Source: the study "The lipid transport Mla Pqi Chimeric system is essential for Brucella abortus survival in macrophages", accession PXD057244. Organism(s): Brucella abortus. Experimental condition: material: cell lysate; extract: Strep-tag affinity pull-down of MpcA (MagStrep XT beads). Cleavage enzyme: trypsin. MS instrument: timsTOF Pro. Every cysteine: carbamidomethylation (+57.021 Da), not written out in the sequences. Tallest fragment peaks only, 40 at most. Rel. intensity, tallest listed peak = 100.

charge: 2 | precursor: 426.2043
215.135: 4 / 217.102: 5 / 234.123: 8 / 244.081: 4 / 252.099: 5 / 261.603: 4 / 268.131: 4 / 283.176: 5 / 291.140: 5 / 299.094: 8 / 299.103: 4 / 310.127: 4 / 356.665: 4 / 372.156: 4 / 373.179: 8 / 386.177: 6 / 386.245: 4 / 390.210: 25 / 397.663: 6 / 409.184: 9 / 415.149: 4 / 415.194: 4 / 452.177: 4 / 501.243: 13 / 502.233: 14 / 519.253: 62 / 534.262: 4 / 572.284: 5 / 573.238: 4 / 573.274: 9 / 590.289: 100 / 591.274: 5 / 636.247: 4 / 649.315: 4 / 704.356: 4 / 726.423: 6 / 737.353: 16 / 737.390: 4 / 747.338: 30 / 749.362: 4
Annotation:
mz,ion
390.210,y3 +NTR
519.253,y4 +E
590.289,y5 +A
737.353,y6 +F
373.179,y3-NH3
501.243,y4-H2O
502.233,y4-NH3
572.284,y5-H2O
573.274,y5-NH3
234.123,a2
Peptide call: NFAENTR [very high]
Formula: C35H54N12O13
Precursor mass error: +0.8 ppm
Explained intensity: 61%
Bond coverage: 4 of 6
From protein: Xylose isomerase (xylA, Q57EI4)
Location: 110-116
Measured neutral mass: 850.394 Da
Residues whose order the peaks leave open: N5-R7